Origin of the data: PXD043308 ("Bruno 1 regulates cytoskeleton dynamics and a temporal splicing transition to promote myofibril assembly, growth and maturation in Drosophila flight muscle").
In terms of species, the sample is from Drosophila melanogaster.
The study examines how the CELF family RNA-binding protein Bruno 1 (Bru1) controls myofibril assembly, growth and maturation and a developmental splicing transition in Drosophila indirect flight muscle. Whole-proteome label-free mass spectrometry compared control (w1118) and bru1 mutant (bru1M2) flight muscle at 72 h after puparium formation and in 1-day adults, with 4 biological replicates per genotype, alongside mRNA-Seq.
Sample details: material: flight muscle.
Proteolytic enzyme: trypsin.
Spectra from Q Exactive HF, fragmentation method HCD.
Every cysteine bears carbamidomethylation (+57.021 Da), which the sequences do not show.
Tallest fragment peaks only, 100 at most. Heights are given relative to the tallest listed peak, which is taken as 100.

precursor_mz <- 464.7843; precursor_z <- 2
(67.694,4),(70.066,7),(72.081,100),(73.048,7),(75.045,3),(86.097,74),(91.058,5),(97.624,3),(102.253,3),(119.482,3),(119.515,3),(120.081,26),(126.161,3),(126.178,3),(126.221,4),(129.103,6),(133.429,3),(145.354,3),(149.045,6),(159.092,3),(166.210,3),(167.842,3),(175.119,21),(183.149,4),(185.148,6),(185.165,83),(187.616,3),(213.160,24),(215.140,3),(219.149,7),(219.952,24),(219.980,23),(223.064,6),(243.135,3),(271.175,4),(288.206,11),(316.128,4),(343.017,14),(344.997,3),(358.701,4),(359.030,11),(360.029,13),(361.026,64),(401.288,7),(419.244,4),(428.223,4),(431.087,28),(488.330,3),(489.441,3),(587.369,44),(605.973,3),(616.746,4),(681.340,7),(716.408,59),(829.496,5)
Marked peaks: 175.119 is y(1), 288.206 is y(2), 401.288 is y(3), 587.369 is y(4), 716.408 is y(5), 829.496 is y(6), 213.160 is b(2), 271.175 is y(2)-NH3, 185.165 is a(2), 215.140 is internal-LE-CO, 243.135 is internal-LE, 316.128 is internal-EW, 72.081 is V immonium, 86.097 is L/I immonium, 159.092 is W immonium
Likeliest peptide: VLEWILR
Estimated probability: 0.99
Other possibilities: none found
Mods: none | Chemical formula: C45H73N11O10 | Precursor mass error: -0.2 ppm | Matched intensity: 57% | Bonds covered: 6 of 6 | Protein: Phosphoenolpyruvate carboxykinase [GTP] (Pepck1, P20007) | Neutral mass: 927.554 Da